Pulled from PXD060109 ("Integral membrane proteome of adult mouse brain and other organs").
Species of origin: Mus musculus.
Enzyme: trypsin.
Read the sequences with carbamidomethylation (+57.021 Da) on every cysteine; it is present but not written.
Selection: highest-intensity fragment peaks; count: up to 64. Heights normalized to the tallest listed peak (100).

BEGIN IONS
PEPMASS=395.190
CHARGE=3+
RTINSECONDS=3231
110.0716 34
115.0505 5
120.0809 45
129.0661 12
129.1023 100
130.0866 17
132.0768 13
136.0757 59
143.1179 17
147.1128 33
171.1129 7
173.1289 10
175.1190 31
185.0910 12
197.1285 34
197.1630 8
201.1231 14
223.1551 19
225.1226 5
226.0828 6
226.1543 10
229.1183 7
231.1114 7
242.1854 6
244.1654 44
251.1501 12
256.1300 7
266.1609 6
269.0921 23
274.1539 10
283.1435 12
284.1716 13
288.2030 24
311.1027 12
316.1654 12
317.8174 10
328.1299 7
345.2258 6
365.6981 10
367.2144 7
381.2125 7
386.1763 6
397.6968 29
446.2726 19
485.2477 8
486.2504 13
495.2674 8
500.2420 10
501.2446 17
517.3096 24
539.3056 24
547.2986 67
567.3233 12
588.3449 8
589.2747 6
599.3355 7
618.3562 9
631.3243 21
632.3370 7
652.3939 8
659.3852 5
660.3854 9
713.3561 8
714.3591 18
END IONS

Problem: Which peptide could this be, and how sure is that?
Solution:
1) NQFYSM[Oxidation]LHK - very high, 99%

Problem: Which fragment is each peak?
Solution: 147.1128 [y1], 284.1716 [y2], 631.3243 [y5], 316.1654 [y5 2+], 397.6968 [y6 2+], 129.1023 [y1-H2O], 130.0866 [y1-NH3], 266.1609 [y2-H2O], 567.3233 [y5-CH4SO], 365.6981 [y6-CH4SO 2+], 226.0828 [b2-NH3], 110.0716 [imm. H], 120.0809 [imm. F], 136.0757 [imm. Y]
Another precursor seems to contribute: GLTATLGR, 2+, precursor 394.73. Ions: 171.1129 [b2], 175.1190 [y1], 345.2258 [y3], 446.2726 [y4], 517.3096 [y5], 618.3562 [y6]